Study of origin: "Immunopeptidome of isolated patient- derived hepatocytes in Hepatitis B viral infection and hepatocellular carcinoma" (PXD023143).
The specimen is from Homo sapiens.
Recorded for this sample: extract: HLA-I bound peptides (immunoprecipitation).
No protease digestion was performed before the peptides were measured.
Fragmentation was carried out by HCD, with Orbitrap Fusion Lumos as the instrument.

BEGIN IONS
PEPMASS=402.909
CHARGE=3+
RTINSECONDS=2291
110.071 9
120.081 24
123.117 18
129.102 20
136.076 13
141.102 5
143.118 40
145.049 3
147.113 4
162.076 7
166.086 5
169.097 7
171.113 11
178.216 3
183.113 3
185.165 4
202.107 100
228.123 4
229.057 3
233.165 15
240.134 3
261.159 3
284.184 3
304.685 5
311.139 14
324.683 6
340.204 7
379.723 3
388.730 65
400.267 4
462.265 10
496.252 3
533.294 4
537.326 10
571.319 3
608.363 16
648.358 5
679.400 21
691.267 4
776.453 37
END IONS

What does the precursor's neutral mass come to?
1205.705 Da, the result of (m/z minus 1.00728) times 3.

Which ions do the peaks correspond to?
147.11: y1 +K, 400.27: y3 +RP, 537.33: y4 +H, 608.36: y5 +A, 304.69: y5^2, 679.40: y6 +A, 340.20: y6^2, 776.45: y7 +P, 388.73: y7^2, 462.27: y8^2 +F, 171.11: b2 +AV, 129.10: y1-H2O, 143.12: a2, 141.10: int. PA-CO, 169.10: int. PA, 233.17: int. LF-CO, 240.13: int. PAA, 261.16: int. LF, 533.29: int. PAAHR, 110.07: imm H, 120.08: imm F

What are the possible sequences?
AVLFPAAHRPK
Confidence: 99%

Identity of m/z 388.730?
The m/z 388.730 peak is y7^2, meaning the last 7 residues (PAAHRPK), charge 2+.

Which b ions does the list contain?
b2.

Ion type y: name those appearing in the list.
y1, y3, y4, y5, y6, y7 and y8.

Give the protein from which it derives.
Protein FAM180A (FAM180A, Q6UWF9), residues 26 to 36.